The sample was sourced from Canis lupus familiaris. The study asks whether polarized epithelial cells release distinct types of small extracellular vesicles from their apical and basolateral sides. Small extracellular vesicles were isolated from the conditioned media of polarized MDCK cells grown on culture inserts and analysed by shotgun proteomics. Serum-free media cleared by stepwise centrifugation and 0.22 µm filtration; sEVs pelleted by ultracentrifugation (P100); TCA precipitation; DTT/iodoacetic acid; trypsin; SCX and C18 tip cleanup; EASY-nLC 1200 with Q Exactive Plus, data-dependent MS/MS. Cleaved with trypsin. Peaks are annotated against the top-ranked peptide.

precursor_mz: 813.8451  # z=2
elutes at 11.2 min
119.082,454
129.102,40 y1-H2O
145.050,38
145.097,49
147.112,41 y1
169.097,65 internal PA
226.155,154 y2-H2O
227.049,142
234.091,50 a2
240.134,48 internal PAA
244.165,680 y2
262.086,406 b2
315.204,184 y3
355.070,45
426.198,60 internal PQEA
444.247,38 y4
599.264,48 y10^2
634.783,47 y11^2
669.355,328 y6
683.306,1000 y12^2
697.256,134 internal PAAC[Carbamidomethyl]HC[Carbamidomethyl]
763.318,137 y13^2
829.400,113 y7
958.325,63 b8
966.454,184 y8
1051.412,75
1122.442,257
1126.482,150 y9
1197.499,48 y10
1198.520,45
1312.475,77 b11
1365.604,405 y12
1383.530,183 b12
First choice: TC[Carbamidomethyl]PAAC[Carbamidomethyl]HC[Carbamidomethyl]PQEAPK
How sure: very strong
PTMs: carbamidomethylation on C2, carbamidomethylation on C6 and carbamidomethylation on C8; Calculated monoisotopic mass: 1625.6749 Da; Mass error: +0.5 ppm; Matched intensity: 81%; Bonds covered: 12 of 13; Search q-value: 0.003; Protein match: CCN family member 1 (CCN1, A0A8C0NHR9); Position in protein: 25-38; Protein's organism: Canis lupus; Specificity: one end was not made by the enzyme; Residues whose order the peaks leave open: P9-Q10